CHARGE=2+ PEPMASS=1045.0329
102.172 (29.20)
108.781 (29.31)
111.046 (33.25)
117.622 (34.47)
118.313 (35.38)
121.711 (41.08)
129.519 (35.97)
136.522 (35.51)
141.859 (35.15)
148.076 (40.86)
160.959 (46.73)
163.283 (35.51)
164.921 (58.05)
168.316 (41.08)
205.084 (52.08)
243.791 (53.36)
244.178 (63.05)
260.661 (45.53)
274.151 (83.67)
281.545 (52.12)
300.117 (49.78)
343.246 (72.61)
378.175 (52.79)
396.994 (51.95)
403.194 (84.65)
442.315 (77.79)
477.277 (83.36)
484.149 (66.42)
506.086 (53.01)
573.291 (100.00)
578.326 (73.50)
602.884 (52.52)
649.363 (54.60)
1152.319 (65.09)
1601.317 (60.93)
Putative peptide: [iTRAQ4plex]-EEYSGVIEEFLATGEK[iTRAQ4plex]
Reliability: 90%
Runners-up: none in contention
PTMs: an iTRAQ 4-plex tag on the N-terminus and an iTRAQ 4-plex tag on K16; Elemental formula: C88[13C]6H145N19[15N]2O32; Monoisotopic mass: 2088.0507 Da; Intensity explained: 20%; Bond coverage: 5 of 15; Source protein: Aminopeptidase B (Rnpep, Q8VCT3); Position in protein: 261-276; Taxon: Mus musculus; Measured neutral mass: 2088.051 Da; Order not fixed by the main ion series: Y3-L11, G14-K16
Explained peaks:
274.151,b1
403.194,b2
477.277,y3
578.326,y4
649.363,y5

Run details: Sample species: Mus musculus. Conditions of this sample: material: sperm; itraq mix: Cmtm4 knockout and wild type. Cleavage enzyme: trypsin. The instrument was Q Exactive.